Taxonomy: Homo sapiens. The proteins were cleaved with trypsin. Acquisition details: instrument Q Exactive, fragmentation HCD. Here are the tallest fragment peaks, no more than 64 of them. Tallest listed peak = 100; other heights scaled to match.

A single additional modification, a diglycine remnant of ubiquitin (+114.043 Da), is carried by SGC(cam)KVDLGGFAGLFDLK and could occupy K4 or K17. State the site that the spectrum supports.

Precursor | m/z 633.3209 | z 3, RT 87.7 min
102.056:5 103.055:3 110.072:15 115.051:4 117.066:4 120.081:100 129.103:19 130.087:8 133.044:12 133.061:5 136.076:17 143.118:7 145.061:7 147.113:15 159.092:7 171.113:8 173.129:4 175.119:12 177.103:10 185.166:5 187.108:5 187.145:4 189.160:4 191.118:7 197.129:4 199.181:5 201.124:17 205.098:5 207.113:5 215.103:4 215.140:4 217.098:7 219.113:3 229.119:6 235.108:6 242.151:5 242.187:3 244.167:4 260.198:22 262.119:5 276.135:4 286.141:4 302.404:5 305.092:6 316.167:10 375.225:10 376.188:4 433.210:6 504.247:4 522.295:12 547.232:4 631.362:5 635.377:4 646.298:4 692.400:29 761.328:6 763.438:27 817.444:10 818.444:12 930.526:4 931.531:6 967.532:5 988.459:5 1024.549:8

Agreement with y2+ at 260.198, y6+ at 692.400 and y7+ at 763.438 is found for K4 but not for K17. SGC(cam)K(gg)VDLGGFAGLFDLK, modified at K4.

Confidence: 0.99
Assignments: {"147.113": "y1+", "260.198": "y2+", "375.225": "y3+", "522.295": "y4+", "635.377": "y5+", "692.400": "y6+", "763.438": "y7+", "967.532": "y9+", "1024.549": "y10+", "145.061": "b2+", "305.092": "b3+", "547.232": "b4+", "646.298": "b5+", "761.328": "b6+", "988.459": "b9+", "129.103": "y1-H2O+", "130.087": "y1-NH3+", "242.187": "y2-H2O+", "117.066": "a2+", "115.051": "internal GG", "143.118": "internal LG-CO", "171.113": "internal LG", "177.103": "internal GF-CO", "187.108": "internal VD-CO", "191.118": "internal FA-CO", "201.124": "internal DL-CO", "205.098": "internal GF", "215.103": "internal VD", "219.113": "internal FA", "229.119": "internal DL", "242.151": "internal AGL", "262.119": "internal GGF", "276.135": "internal GFA", "286.141": "internal DLG", "376.188": "internal LFD", "433.210": "internal GLFD", "120.081": "immonium F", "133.044": "immonium C(cam)"}